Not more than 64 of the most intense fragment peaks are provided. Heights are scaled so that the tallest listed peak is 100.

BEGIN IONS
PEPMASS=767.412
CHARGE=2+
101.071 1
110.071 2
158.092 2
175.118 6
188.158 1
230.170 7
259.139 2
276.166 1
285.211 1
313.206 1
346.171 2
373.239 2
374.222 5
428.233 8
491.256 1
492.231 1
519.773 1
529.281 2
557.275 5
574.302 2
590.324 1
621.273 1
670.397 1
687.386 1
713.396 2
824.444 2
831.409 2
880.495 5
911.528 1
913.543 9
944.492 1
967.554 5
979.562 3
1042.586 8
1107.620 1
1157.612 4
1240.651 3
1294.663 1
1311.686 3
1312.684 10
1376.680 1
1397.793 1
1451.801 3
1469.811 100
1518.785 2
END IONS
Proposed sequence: [TMT6plex]-M[Oxidation]DEPLLVQSTR
Estimated probability: 99%
Matched intensity: 33%
Backbone bonds with an ion: 8 of 10
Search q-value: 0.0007
Protein's organism: Nematostella vectensis
Observed mass: 1532.809 Da
Identified fragments:
  175.118 y1
  276.166 y2
  491.256 y4
  590.324 y5
  913.543 y8
  1042.586 y9
  1157.612 y10
  492.231 b2
  621.273 b3
  831.409 b5
  944.492 b6
  158.092 y1-NH3
  259.139 y2-NH3
  346.171 y3-NH3
  428.233 b2-CH4SO
  557.275 b3-CH4SO
  880.495 b6-CH4SO
  979.562 b7-CH4SO
  1107.620 b8-CH4SO
  1240.651 b9-H2O
  101.071 immonium Q
  230.170 whole tag

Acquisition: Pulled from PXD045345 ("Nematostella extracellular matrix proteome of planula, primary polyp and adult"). Derived from Nematostella vectensis. Experimental condition: material: decellularized mesoglea (extracellular matrix). Enzymatic digestion was performed using trypsin. Note that the instrument was Q Exactive.